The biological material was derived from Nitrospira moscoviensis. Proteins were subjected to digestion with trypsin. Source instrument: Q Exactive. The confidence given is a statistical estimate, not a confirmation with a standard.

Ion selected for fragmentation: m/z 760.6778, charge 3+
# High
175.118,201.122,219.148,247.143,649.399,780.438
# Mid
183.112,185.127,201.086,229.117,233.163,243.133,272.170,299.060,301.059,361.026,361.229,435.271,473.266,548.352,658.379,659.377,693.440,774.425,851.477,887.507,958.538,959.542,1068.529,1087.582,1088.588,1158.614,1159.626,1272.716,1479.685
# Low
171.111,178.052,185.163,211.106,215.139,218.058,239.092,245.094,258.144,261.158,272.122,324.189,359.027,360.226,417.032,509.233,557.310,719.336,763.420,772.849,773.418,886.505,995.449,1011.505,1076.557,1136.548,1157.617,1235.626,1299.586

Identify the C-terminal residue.
Arginine (R)

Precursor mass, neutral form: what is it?
2279.012 Da, calculated as (m/z − 1.00728) × 3.

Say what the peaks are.
  175.118 y1 +R
  435.271 y3 +FI
  548.352 y4 +L
  649.399 y5 +T
  780.438 y6 +M
  851.477 y7 +A
  1011.505 y8 +C[Carbamidomethyl]
  1068.529 y9 +G
  1299.586 y11 +C[Carbamidomethyl]A
  229.117 b2 +EV
  763.420 y6-NH3
  1479.685 y13-CH4SO
  211.106 b2-H2O
  324.189 b3-H2O
  719.336 b6-H2O
  201.122 a2
  509.233 internal-LEEH

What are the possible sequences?
EVLEEHPM[Oxidation]C[Carbamidomethyl]AGC[Carbamidomethyl]AMTLFIR (prob. 99%)

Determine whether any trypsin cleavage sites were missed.
Count: 0.